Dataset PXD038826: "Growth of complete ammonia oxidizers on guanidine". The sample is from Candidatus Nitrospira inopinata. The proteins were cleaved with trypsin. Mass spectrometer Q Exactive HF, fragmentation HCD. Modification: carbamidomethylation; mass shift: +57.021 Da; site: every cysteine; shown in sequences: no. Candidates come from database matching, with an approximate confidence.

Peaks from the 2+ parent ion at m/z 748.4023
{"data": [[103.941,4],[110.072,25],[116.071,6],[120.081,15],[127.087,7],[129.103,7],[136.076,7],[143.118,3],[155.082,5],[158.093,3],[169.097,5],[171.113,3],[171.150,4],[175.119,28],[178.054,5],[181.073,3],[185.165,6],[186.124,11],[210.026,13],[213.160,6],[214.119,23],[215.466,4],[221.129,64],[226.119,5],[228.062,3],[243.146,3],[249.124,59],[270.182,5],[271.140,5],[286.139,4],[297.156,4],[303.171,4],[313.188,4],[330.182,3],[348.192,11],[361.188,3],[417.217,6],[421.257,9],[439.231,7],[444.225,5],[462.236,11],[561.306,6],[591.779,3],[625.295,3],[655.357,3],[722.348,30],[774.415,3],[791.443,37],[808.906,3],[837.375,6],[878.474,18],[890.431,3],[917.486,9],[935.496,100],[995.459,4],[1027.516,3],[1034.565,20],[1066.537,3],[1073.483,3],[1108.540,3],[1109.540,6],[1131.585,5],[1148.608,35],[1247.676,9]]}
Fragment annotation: y1 +R = 175.119, y3 +FV = 421.257, y7 = 791.443, y8 +S = 878.474, y9 +G = 935.496, y10 +V = 1034.565, y11 +N = 1148.608, y12 +V = 1247.676, b2 +TF = 249.124, b3 +V = 348.192, b4 +N = 462.236, b5 +V = 561.306, y1-NH3 = 158.093, y7-NH3 = 774.415, y9-H2O = 917.486, y11-NH3 = 1131.585, b3-H2O = 330.182, b4-H2O = 444.225, a2 = 221.129, int(VN-CO) = 186.124, int(VN) = 214.119, int(NVG) = 271.140, int(VNV) = 313.188, int(FVN) = 361.188, imm F = 120.081
Top candidate: TFVNVGSPSSVFVR
P(correct): 99%
Could also be: none close
Formula: C68H106N18O20
Theoretical neutral mass: 1494.7831 Da
Error: +4.7 ppm
Bonds covered: 8 of 13
From protein: Ammonia monooxygenase, subunit B (amoB, A0A0S4KWM9)
Residues: 88-101
Neutral mass: 1494.790 Da